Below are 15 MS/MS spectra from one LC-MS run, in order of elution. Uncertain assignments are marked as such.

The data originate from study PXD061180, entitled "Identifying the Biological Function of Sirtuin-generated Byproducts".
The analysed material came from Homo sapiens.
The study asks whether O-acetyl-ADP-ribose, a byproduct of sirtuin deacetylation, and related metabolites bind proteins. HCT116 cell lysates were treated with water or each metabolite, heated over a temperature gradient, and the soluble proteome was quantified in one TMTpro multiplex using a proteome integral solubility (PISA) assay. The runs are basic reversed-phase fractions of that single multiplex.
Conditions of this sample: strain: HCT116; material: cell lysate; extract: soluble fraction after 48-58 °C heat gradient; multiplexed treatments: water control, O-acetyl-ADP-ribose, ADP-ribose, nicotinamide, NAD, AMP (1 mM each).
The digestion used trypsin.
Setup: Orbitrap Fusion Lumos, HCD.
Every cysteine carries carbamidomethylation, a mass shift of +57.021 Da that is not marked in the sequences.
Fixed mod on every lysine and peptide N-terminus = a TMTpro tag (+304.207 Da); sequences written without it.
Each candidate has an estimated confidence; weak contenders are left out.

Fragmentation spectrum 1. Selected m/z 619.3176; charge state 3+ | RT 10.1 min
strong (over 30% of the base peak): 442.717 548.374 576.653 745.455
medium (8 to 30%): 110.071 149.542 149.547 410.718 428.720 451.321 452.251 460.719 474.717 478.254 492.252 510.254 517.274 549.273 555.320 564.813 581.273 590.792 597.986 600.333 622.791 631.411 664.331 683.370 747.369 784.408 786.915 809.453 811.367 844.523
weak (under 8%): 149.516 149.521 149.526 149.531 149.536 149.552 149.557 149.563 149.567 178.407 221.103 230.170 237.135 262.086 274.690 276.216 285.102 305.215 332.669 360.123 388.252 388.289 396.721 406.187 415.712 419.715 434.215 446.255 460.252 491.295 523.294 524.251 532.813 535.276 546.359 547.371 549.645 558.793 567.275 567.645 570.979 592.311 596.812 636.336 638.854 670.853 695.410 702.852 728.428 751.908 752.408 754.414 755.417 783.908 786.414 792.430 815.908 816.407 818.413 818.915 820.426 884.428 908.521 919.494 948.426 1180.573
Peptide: M[Dioxidation]PDMHVNM[Oxidation]PK - 0.55; MPDM[Dioxidation]HVNM[Oxidation]PK - 0.35
The peaks do not settle the modification site.
Protein's organism: Homo sapiens
Labelled peaks under the best match:
  548.374 y2
  745.455 y4-CH4SO
  110.071 Imm-H
  809.453 y4
  597.986 precursor-CH4SO^3+
  474.717 b5^2+
  811.367 b4
  631.411 y3-CH4SO
  451.321 y1
  844.523 y5-CH4SO
  581.273 b7^2+
  695.410 y3
  908.521 y5
  524.251 b6^2+
  396.721 y4-NH3^2+
  305.215 intact tag
  523.294 y6^2+
  792.430 y4-NH3
  446.255 y5-NH3^2+
  948.426 b5
  274.690 y2^2+
  491.295 y6-CH4SO^2+

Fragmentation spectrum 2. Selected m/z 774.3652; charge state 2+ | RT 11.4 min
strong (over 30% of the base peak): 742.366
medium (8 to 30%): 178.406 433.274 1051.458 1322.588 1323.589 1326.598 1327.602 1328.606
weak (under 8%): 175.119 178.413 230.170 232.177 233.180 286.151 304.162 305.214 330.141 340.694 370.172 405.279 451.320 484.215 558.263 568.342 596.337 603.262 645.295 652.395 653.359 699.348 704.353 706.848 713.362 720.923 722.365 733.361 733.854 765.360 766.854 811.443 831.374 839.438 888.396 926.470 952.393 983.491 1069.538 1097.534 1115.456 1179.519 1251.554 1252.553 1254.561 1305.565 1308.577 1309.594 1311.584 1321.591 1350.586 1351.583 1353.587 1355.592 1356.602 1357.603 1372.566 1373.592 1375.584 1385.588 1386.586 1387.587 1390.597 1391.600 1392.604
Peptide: QYGWSGNM[Oxidation]ER - 0.90
Precursor error: -0.0 ppm
Share of listed intensity explained: 44%
Cleavage: one end was not made by the enzyme
Labelled peaks:
  742.366 precursor-CH4SO^2+
  433.274 b1
  1051.458 y9-CH4SO
  175.119 y1
  888.396 y8-CH4SO
  653.359 b3
  811.443 a4
  568.342 a2
  1069.538 a7
  839.438 b4
  1115.456 y9
  596.337 b2
  926.470 b5
  305.214 intact tag
  1097.534 b7
  405.279 a1
  645.295 y6-CH4SO
  983.491 b6
  952.393 y8
  1357.603 b9-H2O 2nd isotope
  1356.602 b9-H2O isotope
  765.360 precursor-H2O^2+
  1355.592 b9-H2O
  304.162 y2
  286.151 y2-H2O
  831.374 y7-CH4SO
  558.263 y5-CH4SO

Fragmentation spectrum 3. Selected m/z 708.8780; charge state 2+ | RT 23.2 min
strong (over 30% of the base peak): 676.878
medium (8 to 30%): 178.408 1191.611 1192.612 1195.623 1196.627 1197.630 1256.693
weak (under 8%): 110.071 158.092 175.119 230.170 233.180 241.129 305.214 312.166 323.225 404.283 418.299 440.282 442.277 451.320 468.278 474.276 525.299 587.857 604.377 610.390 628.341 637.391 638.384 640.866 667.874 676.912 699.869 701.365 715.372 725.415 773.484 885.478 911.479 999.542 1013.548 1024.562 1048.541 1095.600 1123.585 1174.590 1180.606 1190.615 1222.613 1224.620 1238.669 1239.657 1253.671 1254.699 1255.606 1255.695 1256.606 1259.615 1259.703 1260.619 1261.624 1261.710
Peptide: YGISGELAM[Oxidation]R - 0.90
Precursor error: +0.8 ppm
Share of listed intensity explained: 45%
Protein's organism: Homo sapiens
Labelled peaks:
  676.878 precursor-CH4SO^2+
  911.479 b6
  175.119 y1
  885.478 y9-CH4SO
  305.214 intact tag
  468.278 b1
  1095.600 b8
  442.277 y4-CH4SO
  638.384 b3
  1024.562 b7
  440.282 a1
  715.372 y7-CH4SO
  525.299 b2
  725.415 b4
  610.390 a3
  1224.620 b9-H2O
  158.092 y1-NH3
  628.341 y6-CH4SO
  699.869 precursor-H2O^2+

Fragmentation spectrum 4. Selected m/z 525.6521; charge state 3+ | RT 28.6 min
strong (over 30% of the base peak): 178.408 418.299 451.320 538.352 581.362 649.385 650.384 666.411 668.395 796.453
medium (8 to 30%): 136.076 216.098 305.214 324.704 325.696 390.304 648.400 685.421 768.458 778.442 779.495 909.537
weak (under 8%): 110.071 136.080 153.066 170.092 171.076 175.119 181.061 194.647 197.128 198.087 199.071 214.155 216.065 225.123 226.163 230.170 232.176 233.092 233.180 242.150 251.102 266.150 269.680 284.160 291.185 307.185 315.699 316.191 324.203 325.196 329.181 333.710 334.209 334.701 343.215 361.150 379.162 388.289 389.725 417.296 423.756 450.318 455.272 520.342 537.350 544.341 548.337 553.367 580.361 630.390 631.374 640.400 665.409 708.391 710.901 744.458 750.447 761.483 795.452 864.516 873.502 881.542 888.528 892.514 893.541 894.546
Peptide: IYSQIQSK - 0.99
Precursor error: +1.3 ppm
Share of listed intensity explained: 79%
Protein's organism: Homo sapiens
Cleavage: one end was not made by the enzyme
Labelled peaks:
  538.352 y2
  796.453 b4
  418.299 b1
  581.362 b2
  666.411 y3
  451.320 y1
  668.395 b3
  650.384 b3-H2O
  649.385 y3-NH3
  136.076 Imm-Y
  778.442 b4-H2O
  768.458 a4
  324.704 y3-H2O^2+
  909.537 b5
  648.400 y3-H2O
  390.304 a1
  216.098 int. SQ
  305.214 intact tag
  779.495 y4
  242.150 int. QI
  269.680 y2^2+
  198.087 int. SQ-H2O
  233.092 int. YS-H2O
  640.400 a3
  553.367 a2
  520.342 y2-H2O
  226.163 y1^2+
  881.542 a5
  325.196 y3-NH3^2+
  892.514 b5-NH3
  214.155 int. QI-CO
  251.102 int. YS
  361.150 int. YSQ-H2O
  379.162 int. YSQ
  333.710 y3^2+
  329.181 int. SQI
  761.483 y4-H2O

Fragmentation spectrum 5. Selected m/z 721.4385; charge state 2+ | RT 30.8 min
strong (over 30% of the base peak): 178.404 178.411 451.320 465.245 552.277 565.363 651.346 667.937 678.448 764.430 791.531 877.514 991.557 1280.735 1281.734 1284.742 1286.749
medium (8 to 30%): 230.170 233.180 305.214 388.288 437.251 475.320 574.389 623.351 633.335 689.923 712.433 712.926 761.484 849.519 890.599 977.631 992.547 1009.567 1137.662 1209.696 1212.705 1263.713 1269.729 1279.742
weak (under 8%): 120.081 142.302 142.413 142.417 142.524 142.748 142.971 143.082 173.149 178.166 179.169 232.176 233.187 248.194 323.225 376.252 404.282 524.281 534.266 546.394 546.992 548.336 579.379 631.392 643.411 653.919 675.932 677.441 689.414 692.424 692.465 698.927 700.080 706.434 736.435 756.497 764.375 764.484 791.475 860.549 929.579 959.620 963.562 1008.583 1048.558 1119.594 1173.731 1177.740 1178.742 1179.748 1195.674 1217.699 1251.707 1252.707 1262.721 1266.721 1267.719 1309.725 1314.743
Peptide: CSVLINK - 0.99
Precursor error: +0.3 ppm
Share of listed intensity explained: 46%
Protein's organism: Homo sapiens
Cleavage: one end was not made by the enzyme
Labelled peaks:
  764.430 b4
  877.514 b5
  565.363 y2
  651.346 b3
  791.531 y4
  678.448 y3
  451.320 y1
  465.245 b1
  991.557 b6
  552.277 b2
  977.631 y6
  305.214 intact tag
  623.351 a3
  712.926 precursor-NH3^2+
  890.599 y5
  849.519 a5
  437.251 a1
  633.335 b3-H2O
  712.433 precursor-H2O^2+
  736.435 a4
  524.281 a2
  548.336 y2-NH3
  534.266 b2-H2O
  959.620 y6-H2O
  963.562 a6

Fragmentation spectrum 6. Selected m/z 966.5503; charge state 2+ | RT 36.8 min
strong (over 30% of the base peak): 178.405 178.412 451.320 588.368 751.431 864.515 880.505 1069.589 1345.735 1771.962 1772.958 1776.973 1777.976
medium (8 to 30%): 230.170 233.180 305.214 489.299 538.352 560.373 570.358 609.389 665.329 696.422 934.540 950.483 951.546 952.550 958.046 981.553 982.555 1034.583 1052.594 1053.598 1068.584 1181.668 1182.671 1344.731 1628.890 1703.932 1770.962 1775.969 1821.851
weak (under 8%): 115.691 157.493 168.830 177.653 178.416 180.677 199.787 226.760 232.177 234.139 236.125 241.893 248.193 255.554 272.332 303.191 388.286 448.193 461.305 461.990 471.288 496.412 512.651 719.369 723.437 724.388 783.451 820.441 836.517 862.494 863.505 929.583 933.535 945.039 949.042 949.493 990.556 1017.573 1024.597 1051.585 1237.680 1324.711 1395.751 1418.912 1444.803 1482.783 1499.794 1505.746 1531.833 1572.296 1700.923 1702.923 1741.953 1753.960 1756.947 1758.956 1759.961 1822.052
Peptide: PSVYLSTPSSASK - 0.99
Precursor error: -0.0 ppm
Share of listed intensity explained: 48%
Protein's organism: Homo sapiens
Labelled peaks:
  880.505 y6
  751.431 b4
  588.368 b3
  864.515 b5
  1069.589 y8 isotope
  451.320 y1
  538.352 y2
  1068.584 y8
  489.299 b2
  952.550 b6 isotope
  1053.598 b7 isotope
  951.546 b6
  1034.583 b7-H2O
  305.214 intact tag
  560.373 a3
  982.555 y7 isotope
  1052.594 b7
  981.553 y7
  1344.731 y10
  570.358 b3-H2O
  609.389 y3
  696.422 y4
  1181.668 y9
  933.535 b6-H2O
  1024.597 a7
  723.437 a4
  783.451 y5
  471.288 b2-H2O
  461.305 a2
  862.494 y6-H2O
  836.517 a5

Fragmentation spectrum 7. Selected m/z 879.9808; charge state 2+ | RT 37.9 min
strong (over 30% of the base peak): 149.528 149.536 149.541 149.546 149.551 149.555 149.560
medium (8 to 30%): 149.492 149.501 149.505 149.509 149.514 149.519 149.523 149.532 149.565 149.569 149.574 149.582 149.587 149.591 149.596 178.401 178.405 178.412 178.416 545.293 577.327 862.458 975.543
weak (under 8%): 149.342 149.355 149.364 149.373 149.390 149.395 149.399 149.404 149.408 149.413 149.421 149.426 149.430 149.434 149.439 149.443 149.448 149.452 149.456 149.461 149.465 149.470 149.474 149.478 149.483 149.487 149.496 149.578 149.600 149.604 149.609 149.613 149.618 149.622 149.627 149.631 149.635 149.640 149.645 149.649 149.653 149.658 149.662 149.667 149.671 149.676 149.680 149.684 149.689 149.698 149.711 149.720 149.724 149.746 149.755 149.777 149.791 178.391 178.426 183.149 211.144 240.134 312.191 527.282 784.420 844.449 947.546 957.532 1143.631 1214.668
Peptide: GSQPSTIPAAPLTTN - 0.35; other - 0.65
Labelled peaks:
  975.543 b7
  862.458 b6
  577.327 b3
  545.293 y5
  844.449 b6-H2O
  957.532 b7-H2O
  1214.668 b10
  947.546 a7
  784.420 y8
  1143.631 b9
  527.282 y5-H2O

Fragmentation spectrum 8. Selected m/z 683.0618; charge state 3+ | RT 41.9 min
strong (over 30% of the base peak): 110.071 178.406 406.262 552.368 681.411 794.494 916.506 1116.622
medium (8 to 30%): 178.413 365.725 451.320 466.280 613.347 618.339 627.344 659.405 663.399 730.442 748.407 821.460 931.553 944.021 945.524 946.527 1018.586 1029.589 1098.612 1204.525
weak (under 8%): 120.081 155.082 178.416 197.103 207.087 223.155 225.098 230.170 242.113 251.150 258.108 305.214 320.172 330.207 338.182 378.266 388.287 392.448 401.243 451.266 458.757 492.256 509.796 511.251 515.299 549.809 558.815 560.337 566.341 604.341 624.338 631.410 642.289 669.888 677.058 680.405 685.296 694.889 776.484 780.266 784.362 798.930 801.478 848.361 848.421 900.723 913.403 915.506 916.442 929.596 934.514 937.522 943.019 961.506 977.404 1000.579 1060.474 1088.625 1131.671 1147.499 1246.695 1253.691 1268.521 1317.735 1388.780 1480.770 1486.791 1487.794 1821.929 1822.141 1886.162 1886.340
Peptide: TPGVAADLSHIETK - 0.99
Precursor error: +1.4 ppm
Share of listed intensity explained: 64%
Protein's organism: Homo sapiens
Cleavage: one end was not made by the enzyme
Labelled peaks:
  681.411 y3
  794.494 y4
  916.506 b7
  110.071 Imm-H
  1116.622 b9
  406.262 b1
  552.368 y2
  821.460 y13^2+
  659.405 b4
  618.339 b10-H2O^2+
  451.320 y1
  627.344 b10^2+
  1029.589 b8
  1098.612 b9-H2O
  466.280 y5^2+
  931.553 y5
  1018.586 y6
  730.442 b5
  748.407 b12^2+
  663.399 y3-H2O
  677.058 precursor-H2O^3+
  560.337 b3
  338.182 int. LSH
  258.108 int. AAD
  511.251 int. PGVAAD
  801.478 b6
  225.098 int. SH
  305.214 intact tag
  223.155 int. HI-CO
  509.796 y6^2+
  1317.735 y9
  251.150 int. HI
  1131.671 y7
  197.103 int. SH-CO
  1000.579 y6-H2O
  378.266 a1
  155.082 int. PG
  798.930 b13^2+
  1246.695 y8
  631.410 a4
  1253.691 b10
  320.172 int. LSH-H2O
  1088.625 a9
  566.341 y7^2+
  1388.780 y10
  694.889 y10^2+
  776.484 y4-H2O
  451.266 int. LSHI
  207.087 int. SH-H2O

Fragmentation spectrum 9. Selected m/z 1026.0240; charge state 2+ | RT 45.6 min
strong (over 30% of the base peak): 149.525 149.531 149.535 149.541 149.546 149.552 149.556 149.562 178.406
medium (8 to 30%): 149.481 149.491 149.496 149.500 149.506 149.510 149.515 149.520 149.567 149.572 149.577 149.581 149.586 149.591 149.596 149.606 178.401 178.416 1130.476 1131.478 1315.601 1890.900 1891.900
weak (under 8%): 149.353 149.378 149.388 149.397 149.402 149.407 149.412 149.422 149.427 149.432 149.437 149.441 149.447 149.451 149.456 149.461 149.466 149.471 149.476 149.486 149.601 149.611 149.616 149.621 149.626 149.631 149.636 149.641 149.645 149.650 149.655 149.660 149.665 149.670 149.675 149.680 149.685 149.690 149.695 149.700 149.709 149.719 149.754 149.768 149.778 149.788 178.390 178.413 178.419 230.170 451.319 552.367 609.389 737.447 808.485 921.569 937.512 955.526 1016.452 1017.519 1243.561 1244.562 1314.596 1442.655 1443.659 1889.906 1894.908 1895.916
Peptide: Q[Ammonia-loss]CFYEDIAQGTK - 0.35; other - 0.65
Labelled peaks:
  1131.478 b6 isotope
  1130.476 b6
  451.319 y1
  609.389 y3
  808.485 y5
  1244.562 b7 isotope
  1243.561 b7
  921.569 y6
  1314.596 b8
  737.447 y4
  1442.655 b9
  552.367 y2

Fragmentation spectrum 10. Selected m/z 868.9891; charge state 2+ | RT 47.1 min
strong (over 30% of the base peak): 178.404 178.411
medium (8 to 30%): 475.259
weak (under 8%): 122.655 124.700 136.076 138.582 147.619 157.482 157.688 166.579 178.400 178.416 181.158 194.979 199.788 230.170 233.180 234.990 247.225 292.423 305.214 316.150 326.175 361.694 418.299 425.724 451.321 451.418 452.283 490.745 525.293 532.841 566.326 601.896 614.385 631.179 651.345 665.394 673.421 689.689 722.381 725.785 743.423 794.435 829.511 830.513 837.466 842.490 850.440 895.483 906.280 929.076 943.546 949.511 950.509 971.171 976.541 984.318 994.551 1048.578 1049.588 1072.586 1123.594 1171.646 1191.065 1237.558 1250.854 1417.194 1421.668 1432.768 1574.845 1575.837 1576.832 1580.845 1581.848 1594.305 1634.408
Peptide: FNVETVEYK - 0.90
Precursor error: -0.3 ppm
Share of listed intensity explained: 14%
Cleavage: one end was not made by the enzyme
Labelled peaks:
  1123.594 b7
  566.326 b2
  451.321 y1
  794.435 b4
  895.483 b5
  614.385 y2
  665.394 b3
  305.214 intact tag
  994.551 b6
  743.423 y3
  136.076 Imm-Y
  1171.646 y7
  452.283 b1
  976.541 b6-H2O
  842.490 y4
  1072.586 y6
  943.546 y5

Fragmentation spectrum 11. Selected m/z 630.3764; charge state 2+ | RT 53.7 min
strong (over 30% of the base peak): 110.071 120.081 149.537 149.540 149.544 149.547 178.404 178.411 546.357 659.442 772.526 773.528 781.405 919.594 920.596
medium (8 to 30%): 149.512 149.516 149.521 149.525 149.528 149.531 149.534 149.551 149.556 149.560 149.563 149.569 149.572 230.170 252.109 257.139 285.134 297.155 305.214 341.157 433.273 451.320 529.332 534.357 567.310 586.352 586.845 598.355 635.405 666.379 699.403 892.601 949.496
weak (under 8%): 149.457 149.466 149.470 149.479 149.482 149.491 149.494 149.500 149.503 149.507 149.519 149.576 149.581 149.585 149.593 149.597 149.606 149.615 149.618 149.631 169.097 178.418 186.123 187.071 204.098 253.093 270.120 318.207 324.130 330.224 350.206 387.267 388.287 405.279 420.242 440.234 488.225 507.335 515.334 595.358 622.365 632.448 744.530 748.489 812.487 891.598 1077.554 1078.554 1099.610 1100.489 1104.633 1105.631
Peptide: QLLLFHNA - 0.99
Precursor error: +1.9 ppm
Share of listed intensity explained: 28%
Protein's organism: Homo sapiens
Cleavage: one end was not made by the enzyme
Labelled peaks:
  110.071 Imm-H
  659.442 b3
  772.526 b4
  546.357 b2
  919.594 b5
  120.081 Imm-F
  341.157 y3
  433.273 b1
  529.332 b2-NH3
  305.214 intact tag
  891.598 a5
  204.098 y2
  744.530 a4
  187.071 y2-NH3
  324.130 y3-NH3
  488.225 y4
  405.279 a1

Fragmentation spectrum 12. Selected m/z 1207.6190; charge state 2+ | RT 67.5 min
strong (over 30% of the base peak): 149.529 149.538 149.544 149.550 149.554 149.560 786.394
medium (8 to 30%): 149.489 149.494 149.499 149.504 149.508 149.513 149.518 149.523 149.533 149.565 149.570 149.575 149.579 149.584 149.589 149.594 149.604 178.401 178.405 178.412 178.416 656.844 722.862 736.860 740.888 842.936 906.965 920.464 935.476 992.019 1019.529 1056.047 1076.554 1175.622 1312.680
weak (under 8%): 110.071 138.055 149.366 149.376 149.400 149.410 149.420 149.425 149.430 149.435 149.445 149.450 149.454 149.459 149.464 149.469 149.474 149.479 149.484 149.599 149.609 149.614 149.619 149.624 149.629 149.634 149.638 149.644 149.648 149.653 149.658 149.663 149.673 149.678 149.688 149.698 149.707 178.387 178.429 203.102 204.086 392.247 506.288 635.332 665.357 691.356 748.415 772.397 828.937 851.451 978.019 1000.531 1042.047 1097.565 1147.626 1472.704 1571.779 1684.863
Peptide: SNELGDVGVHCVLQGLQTPS - 0.99
Precursor error: +0.1 ppm
Share of listed intensity explained: 25%
Protein's organism: Homo sapiens
Cleavage: one end was not made by the enzyme
Labelled peaks:
  786.394 b12^2+
  736.860 b11^2+
  842.936 b13^2+
  935.476 b15^2+
  920.464 b6
  1175.622 b9
  906.965 b14^2+
  1076.554 b8
  656.844 b10^2+
  992.019 b16^2+
  1312.680 b10
  1019.529 b7
  1056.047 b17^2+
  635.332 b3
  1097.565 b18-H2O^2+
  203.102 y2
  748.415 b4
  1571.779 b12
  1147.626 a9
  1684.863 b13
  1472.704 b11
  110.071 Imm-H
  392.247 b1
  506.288 b2

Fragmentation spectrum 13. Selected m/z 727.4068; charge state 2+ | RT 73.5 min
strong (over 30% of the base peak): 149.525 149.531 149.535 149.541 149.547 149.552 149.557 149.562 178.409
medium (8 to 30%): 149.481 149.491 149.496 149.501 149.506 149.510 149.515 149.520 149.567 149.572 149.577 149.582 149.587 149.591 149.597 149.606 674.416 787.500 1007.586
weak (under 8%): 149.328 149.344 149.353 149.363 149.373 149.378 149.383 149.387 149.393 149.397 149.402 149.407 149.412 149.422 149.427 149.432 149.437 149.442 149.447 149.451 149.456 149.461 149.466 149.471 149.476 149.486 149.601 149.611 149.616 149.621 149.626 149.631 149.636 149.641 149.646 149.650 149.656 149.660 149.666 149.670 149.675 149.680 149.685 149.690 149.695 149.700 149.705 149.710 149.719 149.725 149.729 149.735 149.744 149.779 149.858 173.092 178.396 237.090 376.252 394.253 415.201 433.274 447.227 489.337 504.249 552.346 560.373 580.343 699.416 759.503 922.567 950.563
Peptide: AIANLYGPLM[Oxidation]A - 0.80; other - 0.20
Labelled peaks:
  674.416 b4
  787.500 b5
  1007.586 b7
  237.090 y2
  950.563 b6
  447.227 y4
  922.567 a6
  489.337 b2
  560.373 b3
  376.252 b1
  504.249 y5
  759.503 a5
  173.092 y2-CH4SO

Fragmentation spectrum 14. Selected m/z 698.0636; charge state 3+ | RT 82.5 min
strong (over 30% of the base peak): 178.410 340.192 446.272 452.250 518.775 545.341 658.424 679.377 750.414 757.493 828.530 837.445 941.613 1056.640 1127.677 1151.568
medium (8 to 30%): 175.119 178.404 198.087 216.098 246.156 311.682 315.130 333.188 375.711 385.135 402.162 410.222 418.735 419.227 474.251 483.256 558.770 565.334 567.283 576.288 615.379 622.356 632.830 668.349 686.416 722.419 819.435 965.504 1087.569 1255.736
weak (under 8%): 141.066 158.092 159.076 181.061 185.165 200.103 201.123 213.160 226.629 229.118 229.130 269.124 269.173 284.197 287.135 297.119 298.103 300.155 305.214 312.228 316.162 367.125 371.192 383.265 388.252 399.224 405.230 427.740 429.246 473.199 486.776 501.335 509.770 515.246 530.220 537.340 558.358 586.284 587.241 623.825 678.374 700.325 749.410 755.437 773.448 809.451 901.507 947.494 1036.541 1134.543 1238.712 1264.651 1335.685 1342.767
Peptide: M[Oxidation]IGGASQADLAVLVISAR - 0.99
Precursor error: +0.3 ppm
Share of listed intensity explained: 74%
Cleavage: one end was not made by the enzyme
Labelled peaks:
  828.530 y8
  750.414 b5
  658.424 y6
  757.493 y7
  679.377 b4
  1056.640 y10
  545.341 y5
  1127.677 y11
  1151.568 b9
  452.250 b1
  446.272 y4
  941.613 y9
  837.445 b6
  216.098 int. SQ
  622.356 b3
  565.334 b2
  333.188 y3
  402.162 int. SQAD
  175.119 y1
  686.416 b5-CH4SO
  819.435 b6-H2O
  1087.569 b9-CH4SO
  965.504 b7
  315.130 int. QAD
  198.087 int. SQ-H2O
  1255.736 y12
  722.419 a5
  246.156 y2
  615.379 b4-CH4SO
  316.162 y3-NH3
  1036.541 b8
  300.155 int. ADL
  773.448 b6-CH4SO
  213.160 int. VL
  185.165 int. VL-CO
  287.135 int. ASQ
  201.123 int. IS
  1342.767 y13
  284.197 int. LAV
  429.246 y4-NH3
  158.092 y1-NH3
  947.494 b7-H2O
  1238.712 y12-NH3
  537.340 a2
  558.358 b3-CH4SO
  1335.685 b11
  1134.543 b9-NH3
  371.192 int. ADLA
  383.265 int. AVLV
  312.228 int. VLV
  269.124 int. ASQ-H2O
  229.130 y2-NH3
  501.335 b2-CH4SO
  901.507 b7-CH4SO
  141.066 int. AS-H2O
  159.076 int. AS
  1264.651 b10
  809.451 a6
  399.224 int. DLAV
  229.118 int. DL
  200.103 int. QA
  305.214 intact tag

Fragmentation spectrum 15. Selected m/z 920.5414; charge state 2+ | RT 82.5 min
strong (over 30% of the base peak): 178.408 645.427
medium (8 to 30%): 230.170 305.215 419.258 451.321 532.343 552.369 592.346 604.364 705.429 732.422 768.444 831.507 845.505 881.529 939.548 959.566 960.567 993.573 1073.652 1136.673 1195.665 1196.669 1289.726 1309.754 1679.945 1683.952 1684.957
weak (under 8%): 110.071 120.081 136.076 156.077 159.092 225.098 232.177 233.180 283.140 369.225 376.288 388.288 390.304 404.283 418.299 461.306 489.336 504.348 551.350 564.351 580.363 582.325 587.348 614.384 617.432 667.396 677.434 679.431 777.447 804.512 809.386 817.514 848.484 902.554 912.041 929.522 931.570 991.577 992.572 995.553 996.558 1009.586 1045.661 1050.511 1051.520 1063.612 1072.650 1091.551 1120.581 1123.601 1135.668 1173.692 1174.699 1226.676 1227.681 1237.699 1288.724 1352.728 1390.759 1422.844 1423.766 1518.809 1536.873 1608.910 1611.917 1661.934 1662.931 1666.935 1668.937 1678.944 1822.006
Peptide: NLIWQLTDTK - 0.99
Precursor error: -3.7 ppm
Share of listed intensity explained: 32%
Protein's organism: Homo sapiens
Cleavage: one end was not made by the enzyme
Labelled peaks:
  645.427 b3
  532.343 b2
  451.321 y1
  552.369 y2
  419.258 b1
  960.567 b5 isotope
  881.529 y5
  1195.665 y7
  959.566 b5
  831.507 b4
  305.215 intact tag
  768.444 y4
  667.396 y3
  1009.586 y6
  617.432 a3
  504.348 a2
  1072.650 b6
  1288.724 b8
  912.041 precursor-NH3^2+
  159.092 Imm-W
  1173.692 b7
  991.577 y6-H2O
  931.570 a5